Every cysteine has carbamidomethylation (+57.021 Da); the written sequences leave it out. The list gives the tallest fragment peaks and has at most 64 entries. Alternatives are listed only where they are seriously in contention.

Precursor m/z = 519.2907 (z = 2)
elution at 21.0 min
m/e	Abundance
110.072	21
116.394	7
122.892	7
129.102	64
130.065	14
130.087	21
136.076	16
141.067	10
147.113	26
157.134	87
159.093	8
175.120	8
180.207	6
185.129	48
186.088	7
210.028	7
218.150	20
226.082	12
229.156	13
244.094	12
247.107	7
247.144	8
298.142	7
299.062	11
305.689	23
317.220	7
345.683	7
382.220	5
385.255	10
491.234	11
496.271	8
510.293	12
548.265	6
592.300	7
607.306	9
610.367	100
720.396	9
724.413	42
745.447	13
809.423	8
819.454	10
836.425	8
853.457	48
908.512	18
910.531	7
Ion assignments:
- 229.156: y2 +PL
- 385.255: y3 +R
- 610.367: y5 +PQ
- 305.689: y5^2+
- 724.413: y6 +N
- 853.457: y7 +E
- 185.129: b2 +AL
- 809.423: b7
- 836.425: y7-NH3
- 157.134: a2
- 510.293: precursor-H2O^2+
- 226.082: internal EN-H2O
- 244.094: internal EN
- 382.220: internal PQR
Peptide candidates:
- ALENPQRPL | 99%
Mods: none | Formula: C45H76N14O14 | Intensity explained: 53% | Backbone bonds with an ion: 5 of 8

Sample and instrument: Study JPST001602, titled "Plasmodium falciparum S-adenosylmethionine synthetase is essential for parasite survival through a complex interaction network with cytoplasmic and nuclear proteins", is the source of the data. Digestion was done with trypsin. The technique used to fragment the peptides was HCD.